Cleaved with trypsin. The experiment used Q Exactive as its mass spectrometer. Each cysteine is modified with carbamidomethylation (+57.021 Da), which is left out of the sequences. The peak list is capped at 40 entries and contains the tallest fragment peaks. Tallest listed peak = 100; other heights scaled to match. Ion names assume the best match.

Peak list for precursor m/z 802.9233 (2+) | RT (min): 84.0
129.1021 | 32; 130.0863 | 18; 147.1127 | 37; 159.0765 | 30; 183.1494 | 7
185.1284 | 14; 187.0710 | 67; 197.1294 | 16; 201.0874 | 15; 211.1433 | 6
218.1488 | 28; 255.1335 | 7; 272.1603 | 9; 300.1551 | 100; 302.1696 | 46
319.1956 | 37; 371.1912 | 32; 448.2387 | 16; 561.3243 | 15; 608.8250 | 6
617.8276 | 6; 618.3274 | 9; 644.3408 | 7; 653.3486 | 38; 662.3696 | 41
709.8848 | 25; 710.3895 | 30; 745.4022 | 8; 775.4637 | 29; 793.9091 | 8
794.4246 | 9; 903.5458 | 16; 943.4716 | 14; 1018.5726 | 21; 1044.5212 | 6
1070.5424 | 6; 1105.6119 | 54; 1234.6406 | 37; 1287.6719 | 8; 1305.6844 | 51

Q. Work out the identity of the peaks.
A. y_1 at 147.11, y_2 at 218.15, y_3 at 319.20, y_4 at 448.24, y_5 at 561.32, y_6 at 662.37, y_7 at 775.46, y_8 at 903.55, y_9 at 1018.57, y_10 at 1105.61, y_11 at 1234.64, y_11^2 at 617.83, y_12 at 1305.68, y_12^2 at 653.35, y_13^2 at 709.88, y_14^2 at 745.40, b_2 at 187.07, b_3 at 300.16, b_4 at 371.19, b_9 at 943.47, b_10 at 1044.52, y_1-H2O at 129.10, y_1-NH3 at 130.09, y_3-NH3 at 302.17, y_11-H2O^2 at 608.83, y_12-H2O at 1287.67, y_12-H2O^2 at 644.34, a_2 at 159.08, a_3 at 272.16, prec-H2O^2 at 793.91, int AL at 185.13, int AE at 201.09, y_11^2 M+1 at 618.33, y_13^2 M+1 at 710.39

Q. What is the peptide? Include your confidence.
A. DALAESDKITLETAK, 0.99

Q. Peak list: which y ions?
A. y1, y2, y3, y4, y5, y6, y7, y8, y9, y10, y11, y12, y13 and y14.

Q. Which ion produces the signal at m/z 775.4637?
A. m/z 775.4637 is y_7: the last 7 residues (ITLETAK), charge 1+.